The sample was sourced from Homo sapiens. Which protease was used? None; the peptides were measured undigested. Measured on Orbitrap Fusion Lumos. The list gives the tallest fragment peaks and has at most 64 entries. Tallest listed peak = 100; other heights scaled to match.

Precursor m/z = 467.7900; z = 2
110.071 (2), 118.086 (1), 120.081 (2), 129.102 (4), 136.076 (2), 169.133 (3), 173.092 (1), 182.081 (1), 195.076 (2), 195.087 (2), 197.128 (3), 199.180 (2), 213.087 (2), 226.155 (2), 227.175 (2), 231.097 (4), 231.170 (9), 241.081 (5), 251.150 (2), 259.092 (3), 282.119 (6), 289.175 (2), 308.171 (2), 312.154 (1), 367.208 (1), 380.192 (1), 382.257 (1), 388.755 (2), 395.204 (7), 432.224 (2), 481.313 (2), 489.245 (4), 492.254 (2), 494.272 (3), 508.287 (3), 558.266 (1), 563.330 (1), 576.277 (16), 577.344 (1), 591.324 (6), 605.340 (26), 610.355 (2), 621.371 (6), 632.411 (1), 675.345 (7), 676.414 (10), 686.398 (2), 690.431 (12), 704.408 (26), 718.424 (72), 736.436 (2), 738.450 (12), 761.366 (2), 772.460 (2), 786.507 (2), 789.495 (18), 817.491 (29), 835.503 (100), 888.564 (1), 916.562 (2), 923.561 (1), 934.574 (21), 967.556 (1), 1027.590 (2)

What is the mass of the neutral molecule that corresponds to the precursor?
The m/z less the proton mass (1.00728), all multiplied by 2, is 933.565 Da.

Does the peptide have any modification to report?
Negative.

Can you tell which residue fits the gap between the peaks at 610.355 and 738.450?
Subtraction gives 128.095, which matches the residue mass of lysine (K) (128.095).

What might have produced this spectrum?
VPKEHLLV (99%)

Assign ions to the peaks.
110.071 = H immonium; 118.086 = y1; 169.133 = a2; 197.128 = b2; 199.180 = int. LL-28; 226.155 = int. PK; 227.175 = int. LL; 231.170 = y2; 251.150 = int. HL; 380.192 = int. EHL; 395.204 = int. KEH; 481.313 = y4; 492.254 = int. PKEH; 508.287 = int. KEHL; 563.330 = a5; 591.324 = b5; 605.340 = int. PKEHL; 610.355 = y5; 676.414 = a6; 686.398 = b6-18; 704.408 = b6; 718.424 = int. PKEHLL; 738.450 = y6; 789.495 = a7; 817.491 = b7; 835.503 = y7; 934.574 = prec
Probably co-isolated: EEVSGHLY (2+), giving 182.081 = y1; 259.092 = b2; 432.224 = y3; 489.245 = y4; 576.277 = y5; 675.345 = y6